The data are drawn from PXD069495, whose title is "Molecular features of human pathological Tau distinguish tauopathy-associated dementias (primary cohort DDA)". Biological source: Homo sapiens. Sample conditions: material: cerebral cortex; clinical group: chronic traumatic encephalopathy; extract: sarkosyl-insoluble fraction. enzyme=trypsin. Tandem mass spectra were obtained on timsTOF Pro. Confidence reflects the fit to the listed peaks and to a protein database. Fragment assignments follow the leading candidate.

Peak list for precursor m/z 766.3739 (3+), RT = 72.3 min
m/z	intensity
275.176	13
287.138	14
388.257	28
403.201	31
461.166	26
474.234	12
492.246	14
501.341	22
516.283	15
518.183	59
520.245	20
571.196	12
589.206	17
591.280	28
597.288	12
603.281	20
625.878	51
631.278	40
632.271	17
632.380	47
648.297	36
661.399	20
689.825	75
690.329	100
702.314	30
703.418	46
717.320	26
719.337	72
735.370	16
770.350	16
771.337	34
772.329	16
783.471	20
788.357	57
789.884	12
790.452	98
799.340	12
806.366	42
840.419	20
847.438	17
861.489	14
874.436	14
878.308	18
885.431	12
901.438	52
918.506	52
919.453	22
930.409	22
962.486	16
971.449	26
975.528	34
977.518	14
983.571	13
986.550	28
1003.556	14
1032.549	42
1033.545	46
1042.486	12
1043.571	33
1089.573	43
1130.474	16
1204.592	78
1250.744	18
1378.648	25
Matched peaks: 275.176 y2 +QK | 388.257 y3 +I | 501.341 y4 +L | 632.380 y5 +M | 703.418 y6 +A | 790.452 y7 +S | 861.489 y8 +A | 918.506 y9 +G | 975.528 y10 +G | 1032.549 y11 +G | 1089.573 y12 +G | 1204.592 y13 +N[+0.9840] | 1378.648 y14 +C[+71.0371] | 689.825 y14²⁺ | 789.884 y16²⁺ +SI | 648.297 b6 | 719.337 b7 +A | 806.366 b8 +S | 919.453 b9 +I | 461.166 b4-NH3 | 518.183 b5-NH3 | 631.278 b6-NH3 | 702.314 b7-NH3 | 788.357 b8-H2O | 901.438 b9-H2O | 287.138 a3 | 403.201 internal SAML | 690.329 y14²⁺ 13C | 1033.545 y11 13C
Sequence: QGEYGLASIC[+71.0371]N[+0.9840]GGGGASAMLIQK (very high, 99%)
Theoretical neutral mass: 2296.0828 Da
Precursor mass error: +7.4 ppm
Matched intensity: 65%
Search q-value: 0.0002
Source protein: Acetyl-CoA acetyltransferase, mitochondrial (ACAT1, P24752)
Position in protein: 404-426